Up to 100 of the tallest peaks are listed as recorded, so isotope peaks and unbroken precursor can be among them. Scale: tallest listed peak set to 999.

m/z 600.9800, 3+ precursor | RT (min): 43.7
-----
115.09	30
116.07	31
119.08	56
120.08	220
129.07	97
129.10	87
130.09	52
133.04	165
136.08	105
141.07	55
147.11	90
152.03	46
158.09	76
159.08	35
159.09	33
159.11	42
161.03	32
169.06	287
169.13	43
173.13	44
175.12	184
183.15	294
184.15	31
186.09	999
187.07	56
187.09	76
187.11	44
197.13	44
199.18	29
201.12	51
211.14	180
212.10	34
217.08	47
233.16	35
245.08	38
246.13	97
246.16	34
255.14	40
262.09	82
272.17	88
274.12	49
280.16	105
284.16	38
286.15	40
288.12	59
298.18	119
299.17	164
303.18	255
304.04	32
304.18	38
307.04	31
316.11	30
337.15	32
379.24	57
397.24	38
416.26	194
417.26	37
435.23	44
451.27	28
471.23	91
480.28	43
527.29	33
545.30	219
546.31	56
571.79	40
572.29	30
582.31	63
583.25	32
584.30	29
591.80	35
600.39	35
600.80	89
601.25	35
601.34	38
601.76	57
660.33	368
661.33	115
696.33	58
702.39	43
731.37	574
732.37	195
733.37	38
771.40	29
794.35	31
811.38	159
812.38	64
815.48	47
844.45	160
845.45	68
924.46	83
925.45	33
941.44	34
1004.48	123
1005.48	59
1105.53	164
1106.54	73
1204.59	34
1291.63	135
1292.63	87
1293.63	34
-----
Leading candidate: GQLPISVTC[+57.0215]IADEIGAR selected as M+1
Confidence: strong
Close rivals: none found
Theoretical neutral mass: 1798.9247 Da | Measured neutral mass: 1799.918 Da (M+1 peak)
Peak identities: 186.09 b2; 731.37 y7; 660.33 y6; 183.15 internal LP-CO; 169.06 b2-NH3; 303.18 y3; 545.30 y5; 732.37 y7 M+1; 416.26 y4; 175.12 y1; 211.14 internal LP; 133.04 Imm-C(cam); 299.17 b3; 1105.53 y10; 844.45 y8; 1291.63 y12; 1004.48 y9; 298.18 internal PIS; 661.33 y6 M+1; 280.16 internal PIS-H2O; 246.13 internal C[+57.0215]I-CO; 129.07 internal GA; 1292.63 y12 M+1; 262.09 internal TC[+57.0215]; 158.09 a2; 187.09 b2 M+1; 1106.54 y10 M+1; 845.45 y8 M+1; 1005.48 y9 M+1; 187.07 internal AD; 546.31 y5 M+1; 201.12 internal IS; 274.12 internal C[+57.0215]I; 217.08 internal DE-CO; 187.11 internal SV; 173.13 internal IS-CO; 159.11 internal SV-CO; 286.15 y3-NH3; 733.37 y7 M+2; 245.08 internal DE; 397.24 internal PISV; 304.18 y3 M+1; 417.26 y4 M+1; 159.08 internal AD-CO; 1293.63 y12 M+2; 1204.59 y11; 246.16 y2; 527.29 y5-H2O; 184.15 internal LP-CO M+1; 316.11 internal ADE

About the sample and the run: Taxon: Homo sapiens. Urine ultrafiltration separating proteins (retentate, digested) from endogenous peptides (filtrate); each fractionated into pooled fractions (3-5, 6, 7-9); LC-MS/MS on Q Exactive, duplicate injections. Fragmentation: HCD.